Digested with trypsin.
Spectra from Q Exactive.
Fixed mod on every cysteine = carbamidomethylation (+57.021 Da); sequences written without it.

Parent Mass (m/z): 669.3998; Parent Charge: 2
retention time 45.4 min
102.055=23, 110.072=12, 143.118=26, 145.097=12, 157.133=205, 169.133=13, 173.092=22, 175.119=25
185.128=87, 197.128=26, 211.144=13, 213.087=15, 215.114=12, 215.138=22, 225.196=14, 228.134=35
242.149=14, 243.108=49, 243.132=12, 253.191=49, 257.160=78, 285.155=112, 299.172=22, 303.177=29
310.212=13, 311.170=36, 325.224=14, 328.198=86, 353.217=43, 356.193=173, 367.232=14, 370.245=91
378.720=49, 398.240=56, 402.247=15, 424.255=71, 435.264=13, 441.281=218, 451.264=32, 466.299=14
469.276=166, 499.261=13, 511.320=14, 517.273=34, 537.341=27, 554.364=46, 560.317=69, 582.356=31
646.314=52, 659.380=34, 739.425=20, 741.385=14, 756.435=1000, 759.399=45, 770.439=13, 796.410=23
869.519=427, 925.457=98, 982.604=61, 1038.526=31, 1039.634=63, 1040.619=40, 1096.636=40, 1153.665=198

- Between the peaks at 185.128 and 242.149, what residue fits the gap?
  The separation is 57.021, consistent with glycine (G) at residue mass 57.021.

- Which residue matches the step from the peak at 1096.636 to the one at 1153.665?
  They sit 57.029 apart, and that matches glycine (G) (residue mass 57.021).

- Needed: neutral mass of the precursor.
  The m/z less the proton mass (1.00728), all multiplied by 2, is 1336.785 Da.

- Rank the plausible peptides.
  {"ALGGGILPVSAVAGR": "99%"}

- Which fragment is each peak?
  y1 +R = 175.119, y3 +AG = 303.177, y4 +V = 402.247, y6 +SA = 560.317, y7 +V = 659.380, y8 +P = 756.435, y8^2+ = 378.720, y9 +L = 869.519, y9^2+ = 435.264, y10 +I = 982.604, y11 +G = 1039.634, y12 +G = 1096.636, y13 +G = 1153.665, b2 +AL = 185.128, b3 +G = 242.149, b4 +G = 299.172, b5 +G = 356.193, b6 +I = 469.276, b7 +L = 582.356, y2-17 = 215.114, b6-18 = 451.264, a2 = 157.133, a5 = 328.198, a6 = 441.281, a7 = 554.364, internal PV-28 = 169.133, internal PV = 197.128, internal LP = 211.144, internal LGG = 228.134, internal LGGG = 285.155, internal LPV = 310.212

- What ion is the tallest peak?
  m/z 756.435 represents y8, namely the last 8 residues (PVSAVAGR), charge 1+.